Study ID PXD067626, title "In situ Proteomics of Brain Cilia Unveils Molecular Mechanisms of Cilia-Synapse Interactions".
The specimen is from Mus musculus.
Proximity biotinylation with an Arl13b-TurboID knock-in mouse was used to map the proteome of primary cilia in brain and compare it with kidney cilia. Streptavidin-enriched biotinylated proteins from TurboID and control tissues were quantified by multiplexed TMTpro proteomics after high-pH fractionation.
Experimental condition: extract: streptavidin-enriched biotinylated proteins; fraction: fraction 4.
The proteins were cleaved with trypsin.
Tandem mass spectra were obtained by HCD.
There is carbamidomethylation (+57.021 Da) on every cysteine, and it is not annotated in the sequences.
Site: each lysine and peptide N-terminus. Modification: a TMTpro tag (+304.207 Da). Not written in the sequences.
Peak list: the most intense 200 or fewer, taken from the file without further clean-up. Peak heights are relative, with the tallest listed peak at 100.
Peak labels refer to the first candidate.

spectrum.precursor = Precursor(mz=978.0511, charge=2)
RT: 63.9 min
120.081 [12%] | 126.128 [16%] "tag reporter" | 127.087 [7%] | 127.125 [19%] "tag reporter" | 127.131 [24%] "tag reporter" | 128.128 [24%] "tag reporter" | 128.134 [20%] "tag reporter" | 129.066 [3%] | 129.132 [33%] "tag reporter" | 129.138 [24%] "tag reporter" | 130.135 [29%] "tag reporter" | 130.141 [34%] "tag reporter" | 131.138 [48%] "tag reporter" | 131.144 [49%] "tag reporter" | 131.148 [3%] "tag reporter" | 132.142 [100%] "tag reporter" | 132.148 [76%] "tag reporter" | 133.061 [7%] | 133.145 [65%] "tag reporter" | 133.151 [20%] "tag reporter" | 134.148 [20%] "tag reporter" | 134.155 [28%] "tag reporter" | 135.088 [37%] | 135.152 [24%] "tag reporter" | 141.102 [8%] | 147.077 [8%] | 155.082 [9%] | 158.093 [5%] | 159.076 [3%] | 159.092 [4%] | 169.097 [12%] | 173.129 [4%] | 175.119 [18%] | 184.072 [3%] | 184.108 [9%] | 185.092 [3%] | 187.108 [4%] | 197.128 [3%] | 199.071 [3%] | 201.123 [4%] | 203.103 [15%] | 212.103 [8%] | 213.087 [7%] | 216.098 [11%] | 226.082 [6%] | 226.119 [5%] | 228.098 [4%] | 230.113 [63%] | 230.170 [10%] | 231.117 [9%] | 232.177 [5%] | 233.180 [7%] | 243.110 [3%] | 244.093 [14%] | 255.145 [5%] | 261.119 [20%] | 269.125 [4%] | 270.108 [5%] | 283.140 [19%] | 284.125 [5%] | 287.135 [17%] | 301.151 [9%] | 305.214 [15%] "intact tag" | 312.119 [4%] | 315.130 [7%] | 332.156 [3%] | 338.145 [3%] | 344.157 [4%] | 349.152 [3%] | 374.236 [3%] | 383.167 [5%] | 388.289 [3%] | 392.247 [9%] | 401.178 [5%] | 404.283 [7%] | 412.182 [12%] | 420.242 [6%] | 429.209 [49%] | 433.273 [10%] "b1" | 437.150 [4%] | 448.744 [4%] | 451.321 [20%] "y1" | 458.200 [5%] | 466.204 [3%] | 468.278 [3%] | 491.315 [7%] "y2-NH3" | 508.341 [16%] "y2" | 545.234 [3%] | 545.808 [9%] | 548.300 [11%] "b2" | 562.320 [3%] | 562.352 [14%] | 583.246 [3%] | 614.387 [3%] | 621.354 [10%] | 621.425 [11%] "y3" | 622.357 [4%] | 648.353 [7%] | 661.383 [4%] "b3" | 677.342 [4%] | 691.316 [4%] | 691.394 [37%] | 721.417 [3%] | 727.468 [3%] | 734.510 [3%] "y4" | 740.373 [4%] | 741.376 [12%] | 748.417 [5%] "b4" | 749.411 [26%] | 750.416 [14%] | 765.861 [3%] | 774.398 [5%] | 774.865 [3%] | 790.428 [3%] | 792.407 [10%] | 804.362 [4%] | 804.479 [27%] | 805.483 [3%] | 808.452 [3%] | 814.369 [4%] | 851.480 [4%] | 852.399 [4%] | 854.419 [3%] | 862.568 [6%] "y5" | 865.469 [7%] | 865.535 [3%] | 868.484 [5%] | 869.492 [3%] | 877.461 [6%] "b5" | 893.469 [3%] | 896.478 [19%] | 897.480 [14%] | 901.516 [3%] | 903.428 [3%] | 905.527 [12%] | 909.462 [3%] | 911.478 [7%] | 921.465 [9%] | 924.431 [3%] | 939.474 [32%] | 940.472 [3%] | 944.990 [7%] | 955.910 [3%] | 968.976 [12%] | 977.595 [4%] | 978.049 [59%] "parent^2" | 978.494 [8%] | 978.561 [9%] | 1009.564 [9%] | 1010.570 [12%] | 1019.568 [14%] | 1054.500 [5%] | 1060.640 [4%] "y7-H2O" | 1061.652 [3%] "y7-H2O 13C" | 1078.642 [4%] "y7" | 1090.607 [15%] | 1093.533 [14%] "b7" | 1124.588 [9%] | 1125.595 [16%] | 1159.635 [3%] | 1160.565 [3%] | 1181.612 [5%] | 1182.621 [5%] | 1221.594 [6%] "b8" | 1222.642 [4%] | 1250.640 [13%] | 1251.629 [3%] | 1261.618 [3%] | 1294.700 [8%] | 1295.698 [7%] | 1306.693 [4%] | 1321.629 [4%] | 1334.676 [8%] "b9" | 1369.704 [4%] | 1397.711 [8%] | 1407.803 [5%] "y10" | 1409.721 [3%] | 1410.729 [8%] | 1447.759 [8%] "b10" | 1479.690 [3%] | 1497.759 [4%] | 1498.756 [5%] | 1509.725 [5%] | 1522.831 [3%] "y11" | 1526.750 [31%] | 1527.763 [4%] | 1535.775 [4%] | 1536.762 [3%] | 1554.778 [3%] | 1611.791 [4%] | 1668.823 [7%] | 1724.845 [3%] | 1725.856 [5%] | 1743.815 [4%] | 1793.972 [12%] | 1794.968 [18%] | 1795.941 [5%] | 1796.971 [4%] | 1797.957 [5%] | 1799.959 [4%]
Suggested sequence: QDLSETDQLLGK (confidence 0.90)
PTMs: only the fixed ones
Chemical formula: C72[13C]14H145N17[15N]4O29
Precursor mass error: +0.4 ppm
Intensity explained: 41%
Backbone bonds with an ion: 10 of 11
Measured neutral mass: 1954.088 Da
Order not shown by the fragments: T6-D7